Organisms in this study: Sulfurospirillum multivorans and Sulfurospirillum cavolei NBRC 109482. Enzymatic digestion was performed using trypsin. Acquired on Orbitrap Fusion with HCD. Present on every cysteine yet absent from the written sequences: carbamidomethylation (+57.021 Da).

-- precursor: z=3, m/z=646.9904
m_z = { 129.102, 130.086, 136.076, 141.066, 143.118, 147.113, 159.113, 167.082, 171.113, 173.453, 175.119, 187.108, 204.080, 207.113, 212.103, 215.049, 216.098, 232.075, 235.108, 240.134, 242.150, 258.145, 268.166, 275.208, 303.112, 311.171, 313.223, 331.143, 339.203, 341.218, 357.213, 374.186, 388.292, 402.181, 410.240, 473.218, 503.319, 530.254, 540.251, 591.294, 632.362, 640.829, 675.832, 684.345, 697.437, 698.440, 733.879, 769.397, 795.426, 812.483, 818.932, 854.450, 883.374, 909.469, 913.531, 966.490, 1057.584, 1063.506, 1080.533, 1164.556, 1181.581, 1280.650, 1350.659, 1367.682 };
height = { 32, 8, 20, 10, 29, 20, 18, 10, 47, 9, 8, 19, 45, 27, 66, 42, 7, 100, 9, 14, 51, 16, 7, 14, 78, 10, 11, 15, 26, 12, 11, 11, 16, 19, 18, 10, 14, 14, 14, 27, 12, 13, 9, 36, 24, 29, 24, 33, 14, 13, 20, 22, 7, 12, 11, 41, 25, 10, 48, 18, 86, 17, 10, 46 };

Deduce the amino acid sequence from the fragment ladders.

Given a precursor m/z of 646.9904 and a charge of 3+, the neutral mass equals 1937.949 Da.

y series read C-terminus first; origin at water plus a proton (19.018):
y1 147.113: +128.095 = K
y2 275.208: +128.095 = K
y3 388.292: +113.084 = L/I
y4 503.319: +115.027 = D
y5 632.362: +129.043 = E
y6 795.426: +163.064 = Y
y7 909.469: +114.043 = N
y8 966.490: +57.021 = G
y9 1080.533: +114.043 = N
y10 1181.581: +101.048 = T
y11 1280.650: +99.069 = V
y12 1367.682: +87.032 = S
Difference between MH+ and the last y ion: 571.27 = a gap of unknown composition

b ladder, starting at 1.007 for a proton, read from the N-terminus:
b2 232.075: +231.068 = a gap consistent with A + C(+57.02)
b3 303.112: +71.037 = A
b4 402.181: +99.069 = V
b5 473.218: +71.037 = A

Across the two ladders, b 473.218 to the complement of y 1367.682: 99.06 = V

The steps fix [gap 231.068]AVAVSVTNGNYEDLKK, where a mass stands for residues that they leave open. L stands for leucine or isoleucine, which have the same mass.

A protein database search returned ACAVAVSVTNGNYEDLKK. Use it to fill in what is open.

231.068: AC(+57.02), 231.068 by calculation
Total: 1937.952 Da calculated, 1937.949 Da from the precursor.

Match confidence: firm
Matched peaks: 147.113 (y1), 275.208 (y2), 388.292 (y3), 503.319 (y4), 632.362 (y5), 795.426 (y6), 909.469 (y7), 966.490 (y8), 1080.533 (y9), 1181.581 (y10), 591.294 (y10^2), 1280.650 (y11), 640.829 (y11^2), 1367.682 (y12), 684.345 (y12^2), 733.879 (y13^2), 769.397 (y14^2), 818.932 (y15^2), 854.450 (y16^2), 232.075 (b2), 303.112 (b3), 402.181 (b4), 473.218 (b5), 129.102 (y1-18), 130.086 (y1-17), 1063.506 (y9-17), 1164.556 (y10-17), 1350.659 (y12-17), 675.832 (y12-17^2), 204.080 (a2), 374.186 (a4), 143.118 (int(AV-28)), 159.113 (int(VS-28)), 171.113 (int(AV)), 187.108 (int(VS)), 216.098 (int(TN)), 240.134 (int(AVS-18)), 242.150 (int(AVA)), 258.145 (int(AVS)), 331.143 (int(CAV)), 341.218 (int(AVAV)), 357.213 (int(DLK)), 136.076 (imm. Y)